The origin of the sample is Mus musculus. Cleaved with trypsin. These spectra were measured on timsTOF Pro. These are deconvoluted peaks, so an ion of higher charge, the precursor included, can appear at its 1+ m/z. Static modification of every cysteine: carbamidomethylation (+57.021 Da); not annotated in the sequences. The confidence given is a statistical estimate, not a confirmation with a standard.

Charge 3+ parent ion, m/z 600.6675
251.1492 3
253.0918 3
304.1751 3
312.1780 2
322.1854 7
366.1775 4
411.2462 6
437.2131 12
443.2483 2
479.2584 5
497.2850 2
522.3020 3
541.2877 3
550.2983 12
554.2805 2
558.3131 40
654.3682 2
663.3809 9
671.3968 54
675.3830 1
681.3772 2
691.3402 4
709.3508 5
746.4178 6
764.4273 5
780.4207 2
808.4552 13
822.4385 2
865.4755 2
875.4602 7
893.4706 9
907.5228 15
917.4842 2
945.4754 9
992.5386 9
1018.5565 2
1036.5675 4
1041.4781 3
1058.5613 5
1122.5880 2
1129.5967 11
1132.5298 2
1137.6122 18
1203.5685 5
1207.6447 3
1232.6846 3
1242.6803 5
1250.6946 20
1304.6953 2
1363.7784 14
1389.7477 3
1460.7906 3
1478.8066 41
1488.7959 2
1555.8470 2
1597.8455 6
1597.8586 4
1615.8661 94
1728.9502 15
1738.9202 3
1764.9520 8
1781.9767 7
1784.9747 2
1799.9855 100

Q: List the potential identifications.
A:
1. ALHDILTEVHLFVHR (99%)

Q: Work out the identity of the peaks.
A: prec = 1799.9855; y(13) = 1615.8661; y(5) = 671.3968; y(12) = 1478.8066; y(4) = 558.3131; y(10) = 1250.6946; y(9) = 1137.6122; y(7) = 907.5228; y(14) = 1728.9502; y(11) = 1363.7784; y(6) = 808.4552; b(5) = 550.2983; b(4) = 437.2131; b(10) = 1129.5967; b(8) = 893.4706; b(9) = 992.5386; b(6) = 663.3809; b(3) = 322.1854; b(8)-H2O = 875.4602; y(3) = 411.2462; b(7)-H2O = 746.4178; b(11) = 1242.6803; internal LHDI = 479.2584; b(7) = 764.4273; y(8) = 1036.5675; y(13)-H2O = 1597.8586; internal LHD = 366.1775; y(4)-NH3 = 541.2877; a(5) = 522.3020; y(12)-H2O = 1460.7906; internal HD = 253.0918; b(3)-H2O = 304.1751; b(12) = 1389.7477; y(10)-H2O = 1232.6846; internal LH = 251.1492; internal VHLF = 497.2850; y(2) = 312.1780; a(8) = 865.4755; internal DILT = 443.2483; y(8)-H2O = 1018.5565; y(5)-NH3 = 654.3682